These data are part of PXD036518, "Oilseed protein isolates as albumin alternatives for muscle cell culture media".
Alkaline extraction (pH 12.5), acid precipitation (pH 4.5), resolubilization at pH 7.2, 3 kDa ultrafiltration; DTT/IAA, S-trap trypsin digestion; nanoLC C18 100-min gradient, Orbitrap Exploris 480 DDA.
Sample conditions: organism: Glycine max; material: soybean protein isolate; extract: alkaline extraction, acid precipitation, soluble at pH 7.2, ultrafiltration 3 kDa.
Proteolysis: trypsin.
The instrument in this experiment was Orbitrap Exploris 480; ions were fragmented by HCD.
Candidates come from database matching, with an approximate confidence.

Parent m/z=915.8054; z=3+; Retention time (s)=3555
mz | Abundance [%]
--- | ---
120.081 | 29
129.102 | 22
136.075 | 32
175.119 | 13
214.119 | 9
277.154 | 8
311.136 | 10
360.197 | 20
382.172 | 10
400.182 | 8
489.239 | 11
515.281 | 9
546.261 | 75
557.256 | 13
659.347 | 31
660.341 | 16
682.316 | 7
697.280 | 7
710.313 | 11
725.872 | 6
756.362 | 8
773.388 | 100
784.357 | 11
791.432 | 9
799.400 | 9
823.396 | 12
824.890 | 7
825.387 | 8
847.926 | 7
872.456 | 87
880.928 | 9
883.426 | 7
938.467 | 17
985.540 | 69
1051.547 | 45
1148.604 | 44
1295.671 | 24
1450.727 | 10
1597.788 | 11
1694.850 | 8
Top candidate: LKTGDLYM(ox)IPSGSAFYLVNIGEGQR (0.99)
PTMs: oxidation on M8
Formula: C123H193N31O38S
Calculated mass: 2744.3844 Da
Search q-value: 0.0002
Observed mass: 2744.394 Da
Order not shown by the fragments: L1-D5, L6-Y7, S11-A14, G23-Q24
Ion assignments: y1+ (175.119) | y3+ (360.197) | y4+ (489.239) | y5+ (546.261) | y6+ (659.347) | y7+ (773.388) | y8+ (872.456) | y9+ (985.540) | y11+ (1295.671) | y16+ (1694.850) | y16++ (847.926) | b5+ (515.281) | b7+ (791.432) | b8+ (938.467) | b9+ (1051.547) | b10+ (1148.604) | b14+ (1450.727) | b14++ (725.872) | b15+ (1597.788) | b15++ (799.400) | b16++ (880.928) | y7-NH3+ (756.362) | int VN (214.119) | int LY (277.154) | int FY (311.136) | int PSGSA (400.182) | immonium F (120.081) | immonium Y (136.075)